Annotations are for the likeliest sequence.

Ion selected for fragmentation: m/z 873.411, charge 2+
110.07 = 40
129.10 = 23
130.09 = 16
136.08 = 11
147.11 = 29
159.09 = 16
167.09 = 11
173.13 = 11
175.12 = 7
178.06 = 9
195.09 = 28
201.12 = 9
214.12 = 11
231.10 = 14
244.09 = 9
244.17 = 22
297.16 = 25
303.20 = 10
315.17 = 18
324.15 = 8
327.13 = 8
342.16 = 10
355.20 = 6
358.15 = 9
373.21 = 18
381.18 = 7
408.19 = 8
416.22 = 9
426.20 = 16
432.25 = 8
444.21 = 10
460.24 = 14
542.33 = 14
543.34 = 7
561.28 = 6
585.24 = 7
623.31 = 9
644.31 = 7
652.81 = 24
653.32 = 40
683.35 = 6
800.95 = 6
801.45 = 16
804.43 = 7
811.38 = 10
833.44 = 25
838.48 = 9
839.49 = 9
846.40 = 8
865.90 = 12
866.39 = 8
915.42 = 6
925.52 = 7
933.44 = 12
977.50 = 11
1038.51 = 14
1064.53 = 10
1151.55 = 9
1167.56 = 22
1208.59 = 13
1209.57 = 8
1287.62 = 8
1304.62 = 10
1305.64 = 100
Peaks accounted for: 147.11 [y1], 244.17 [y2], 804.43 [y7], 342.16 [b3], 585.24 [b5], 129.10 [y1-H2O], 130.09 [y1-NH3], 355.20 [y3-NH3], 324.15 [b3-H2O], 110.07 [Imm-H]
Candidate peptides:
- FGHNEIDEPSFTQPK - probable
Mods: none
Chemical formula: C78H112N20O26
Calculated mass: 1744.8057 Da
Backbone bonds with an ion: 5 of 14
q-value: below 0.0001
Measured neutral mass: 1744.807 Da
Order taken from the database: F1-H3, N4-E5, I6-E8, P9-Q13

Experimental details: Enzyme used for proteolysis: trypsin. Fragment ions were generated by HCD.